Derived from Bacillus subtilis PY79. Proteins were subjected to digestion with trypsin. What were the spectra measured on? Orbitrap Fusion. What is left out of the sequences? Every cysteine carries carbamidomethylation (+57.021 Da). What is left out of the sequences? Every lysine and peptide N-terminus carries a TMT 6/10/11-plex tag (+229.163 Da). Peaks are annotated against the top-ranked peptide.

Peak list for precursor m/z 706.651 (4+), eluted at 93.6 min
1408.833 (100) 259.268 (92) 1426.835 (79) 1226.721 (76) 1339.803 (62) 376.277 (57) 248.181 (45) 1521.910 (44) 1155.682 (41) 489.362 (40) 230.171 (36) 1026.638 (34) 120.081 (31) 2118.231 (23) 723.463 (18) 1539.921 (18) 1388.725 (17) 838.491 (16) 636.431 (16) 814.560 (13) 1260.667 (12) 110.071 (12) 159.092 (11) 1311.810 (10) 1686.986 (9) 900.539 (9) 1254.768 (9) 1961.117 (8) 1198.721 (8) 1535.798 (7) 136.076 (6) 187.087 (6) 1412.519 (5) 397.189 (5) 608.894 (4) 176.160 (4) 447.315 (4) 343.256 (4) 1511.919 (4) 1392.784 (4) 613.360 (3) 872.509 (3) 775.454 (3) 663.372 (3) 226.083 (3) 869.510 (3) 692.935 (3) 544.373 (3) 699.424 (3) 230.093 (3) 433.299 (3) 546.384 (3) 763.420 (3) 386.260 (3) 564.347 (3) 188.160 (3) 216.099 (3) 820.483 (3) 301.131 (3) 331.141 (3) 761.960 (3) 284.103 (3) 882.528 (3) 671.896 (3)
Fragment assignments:
1408.833 → b9-H2O+
1426.835 → b9+
1226.721 → b7+
1339.803 → b8+
376.277 → y1+
1521.910 → b10-H2O+
1155.682 → b6+
489.362 → y2+
230.171 → whole tag
1026.638 → b5+
120.081 → imm. F
723.463 → y4+
1539.921 → b10+
838.491 → y5+
636.431 → y3+
814.560 → b3+
1311.810 → a8+
1686.986 → b11+
1198.721 → a7+
343.256 → b1+
1511.919 → a10+
872.509 → b12++
820.483 → y5-H2O+
Best hit: LKNPDEALSLFGNQDSFLK
Estimated probability: 99%
Formula: C120[13C]12H210N27[15N]3O37 | Matched intensity: 67% | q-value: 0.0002 | Organism: Bacillus subtilis | Stretches of unproven order: K2-N3, P4-D5, N13-Q14